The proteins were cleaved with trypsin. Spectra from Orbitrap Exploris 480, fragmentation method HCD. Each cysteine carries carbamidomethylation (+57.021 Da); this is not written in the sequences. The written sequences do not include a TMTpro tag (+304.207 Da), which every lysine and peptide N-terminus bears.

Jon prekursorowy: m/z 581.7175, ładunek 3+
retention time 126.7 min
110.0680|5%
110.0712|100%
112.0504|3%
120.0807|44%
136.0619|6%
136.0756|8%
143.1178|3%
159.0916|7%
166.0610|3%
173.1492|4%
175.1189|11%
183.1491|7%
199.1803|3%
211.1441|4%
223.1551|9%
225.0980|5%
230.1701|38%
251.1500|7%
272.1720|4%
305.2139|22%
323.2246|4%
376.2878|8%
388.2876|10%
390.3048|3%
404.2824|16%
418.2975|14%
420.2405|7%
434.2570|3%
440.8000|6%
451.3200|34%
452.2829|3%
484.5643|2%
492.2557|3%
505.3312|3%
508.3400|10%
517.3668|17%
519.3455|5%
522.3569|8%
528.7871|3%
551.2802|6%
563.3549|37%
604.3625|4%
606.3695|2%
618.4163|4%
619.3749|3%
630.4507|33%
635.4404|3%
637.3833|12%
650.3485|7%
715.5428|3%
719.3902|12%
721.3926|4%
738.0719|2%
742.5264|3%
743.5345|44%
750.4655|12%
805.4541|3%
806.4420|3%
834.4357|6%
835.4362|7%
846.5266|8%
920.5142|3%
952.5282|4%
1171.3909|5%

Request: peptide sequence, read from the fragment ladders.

The precursor at m/z 581.7175, charge 3+, has a neutral mass of 1742.131 Da.

y ladder (C-terminus first), start = water + proton (19.018):
y1 451.3200: +432.3022 = K(+304.21)
y2 508.3400: +57.0200 = G
y3 637.3833: +129.0433 = E
y4 750.4655: +113.0822 = L/I
Subtracting the last y ion from MH+: 992.67 = an unassigned stretch

For the b series, read from the N-terminus and start from a proton (1.007):
b1 404.2824: +403.2751 = V with the terminal +304.21
b2 517.3668: +113.0844 = L/I
b3 630.4507: +113.0839 = L/I
b4 743.5345: +113.0838 = L/I

Between the cleavages of b 743.5345 and y 750.4655, by the precursor mass: 250.15 = possibly H + L/I

Combined: VLLL[gap 250.15]LEGK. These steps give only the mass of each gap. Mass does not tell L from I, so L stands for either.

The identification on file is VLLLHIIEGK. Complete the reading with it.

HI weighs 250.143, for the gap of 250.15.
The whole peptide comes to 1742.132 Da, against 1742.131 measured.

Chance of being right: 0.99
Ions assigned: 451.3200 [y1], 508.3400 [y2], 637.3833 [y3], 750.4655 [y4], 404.2824 [b1], 517.3668 [b2], 630.4507 [b3], 743.5345 [b4], 440.8000 [b5^2], 619.3749 [y3-18], 846.5266 [y5-17], 376.2878 [a1], 715.5428 [a4], 223.1551 [int. LH-28], 251.1500 [int. LH], 110.0712 [imm H], 305.2139 [intact tag]